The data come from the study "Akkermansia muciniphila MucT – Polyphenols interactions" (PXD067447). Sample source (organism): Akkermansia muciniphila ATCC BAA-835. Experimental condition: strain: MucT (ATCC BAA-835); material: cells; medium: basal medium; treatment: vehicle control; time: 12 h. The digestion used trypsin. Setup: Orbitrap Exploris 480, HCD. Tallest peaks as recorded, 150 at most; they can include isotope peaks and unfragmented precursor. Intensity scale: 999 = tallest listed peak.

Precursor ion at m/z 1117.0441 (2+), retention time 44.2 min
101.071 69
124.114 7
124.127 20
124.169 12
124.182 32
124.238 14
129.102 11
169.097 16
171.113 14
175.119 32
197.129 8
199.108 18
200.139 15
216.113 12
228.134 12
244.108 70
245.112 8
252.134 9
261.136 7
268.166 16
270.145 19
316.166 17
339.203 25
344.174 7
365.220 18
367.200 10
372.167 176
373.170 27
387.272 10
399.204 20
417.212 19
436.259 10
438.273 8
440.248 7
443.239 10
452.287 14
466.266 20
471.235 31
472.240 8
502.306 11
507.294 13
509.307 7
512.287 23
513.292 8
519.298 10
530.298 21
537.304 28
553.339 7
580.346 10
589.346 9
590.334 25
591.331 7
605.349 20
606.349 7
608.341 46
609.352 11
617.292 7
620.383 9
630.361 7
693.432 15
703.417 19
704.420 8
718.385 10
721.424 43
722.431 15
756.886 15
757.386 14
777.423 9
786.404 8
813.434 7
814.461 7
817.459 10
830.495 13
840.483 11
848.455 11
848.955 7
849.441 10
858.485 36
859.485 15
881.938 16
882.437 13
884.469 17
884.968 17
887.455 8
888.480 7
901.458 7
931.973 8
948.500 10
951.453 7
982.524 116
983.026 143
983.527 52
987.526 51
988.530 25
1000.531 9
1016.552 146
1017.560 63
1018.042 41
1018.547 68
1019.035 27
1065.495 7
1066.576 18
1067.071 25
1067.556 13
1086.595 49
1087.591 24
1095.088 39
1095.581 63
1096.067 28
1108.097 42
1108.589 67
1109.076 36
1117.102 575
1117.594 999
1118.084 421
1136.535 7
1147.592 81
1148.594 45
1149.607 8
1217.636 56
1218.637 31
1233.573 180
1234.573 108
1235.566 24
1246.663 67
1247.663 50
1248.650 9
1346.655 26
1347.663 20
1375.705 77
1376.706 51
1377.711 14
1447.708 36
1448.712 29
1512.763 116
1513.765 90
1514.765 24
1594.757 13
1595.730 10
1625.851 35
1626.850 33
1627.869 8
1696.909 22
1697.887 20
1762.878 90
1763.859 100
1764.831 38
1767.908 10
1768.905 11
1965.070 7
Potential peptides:
1. GWQVPAFTLPANCQDTVVMR [90%]
Modified residues: none; Calculated monoisotopic mass: 2232.0820 Da; Intensity explained: 21%; Protein: Glutamate decarboxylase (Amuc_0372, B2UN99); Protein positions: 401-420; Species: Akkermansia muciniphila; Measured neutral mass: 2232.074 Da
Interpreted peaks: imm Q 101.071, y1 175.119, a2 216.113, b2 244.108, b2 M+1 245.112, internal VPA 268.166, internal PAF 316.166, a3 344.174, b3 372.167, b3 M+1 373.170, internal PAFT 417.212, a4 443.239, b4 471.235, b4 M+1 472.240, internal PAFTL 530.298, y5 605.349, y5 M+1 606.349, y11^2 617.292, b7 786.404, y16^2 881.938, y16^2 M+1 882.437, b8 887.455, y8 951.453, b9-18 982.524, b9-18 M+1 983.527, b9 1000.531, y9 1065.495, y10 1136.535, y11 1233.573, y11 M+1 1234.573, y12 1346.655, y12 M+1 1347.663, y13 1447.708, y13 M+1 1448.712, y14 1594.757, y16 1762.878
Probable co-eluting peptide: TPAPVAALHEVMPAAFNELVR/2 at m/z 1117.10, with b2 199.108, b3 270.145, b4 367.200, y3 387.272, b5 466.266, b6 537.304, b7 608.341, y5 630.361, b8 721.424, y6 777.423, b9 858.485, b10 987.526, y9 1016.552, b11 1086.595, y10 1147.592, b12 1217.636, y11 1246.663, y12 1375.705, y13 1512.763, y14 1625.851